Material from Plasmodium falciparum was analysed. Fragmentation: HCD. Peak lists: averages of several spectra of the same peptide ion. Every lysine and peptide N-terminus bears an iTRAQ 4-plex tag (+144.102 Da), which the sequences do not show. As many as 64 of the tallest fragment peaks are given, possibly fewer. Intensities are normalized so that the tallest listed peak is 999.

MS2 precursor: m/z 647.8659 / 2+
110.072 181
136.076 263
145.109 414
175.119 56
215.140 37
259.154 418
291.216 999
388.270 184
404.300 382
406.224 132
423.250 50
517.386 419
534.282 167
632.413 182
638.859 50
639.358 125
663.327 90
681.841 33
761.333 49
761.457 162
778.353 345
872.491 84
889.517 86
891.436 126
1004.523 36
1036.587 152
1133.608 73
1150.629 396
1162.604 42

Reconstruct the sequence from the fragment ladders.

The precursor, m/z 647.8659 with charge state 2+, has neutral mass 1293.717 Da.

Here is the y series, read from the C-terminus and starting from water plus a proton (19.018):
y1 291.216: +272.198 = K(+144.10)
y2 404.300: +113.084 = L/I
y3 517.386: +113.086 = L/I
y4 632.413: +115.027 = D
y5 761.457: +129.044 = E
y6 889.517: +128.060 = Q
y7 1036.587: +147.070 = F
Delta (MH+ - last y): 258.14 = N with the terminal +144.10

b ladder (N-terminus first), start = proton (1.007):
b1 259.154: +258.147 = N with the terminal +144.10
b2 406.224: +147.070 = F
b3 534.282: +128.058 = Q
b4 663.327: +129.045 = E
b5 778.353: +115.026 = D
b6 891.436: +113.083 = L/I
b7 1004.523: +113.087 = L/I
Last b ion to whole peptide (MH+, less water): 272.19 = K(+144.10)

Answer: the peptide is NFQEDLLK, with calculated mass 1293.717 Da. Telling L from I takes more than these masses.

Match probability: 0.99
Annotated peaks: whole tag 145.109, b1+ 259.154, y1+ 291.216, y2+ 404.300, b2+ 406.224, y3+ 517.386, b3+ 534.282, y4+ 632.413, precursor-H2O++ 638.859, precursor-NH3++ 639.358, b4+ 663.327, b5-NH3+ 761.333, y5+ 761.457, b5+ 778.353, y6-NH3+ 872.491, y6+ 889.517, b6+ 891.436, b7+ 1004.523, y7+ 1036.587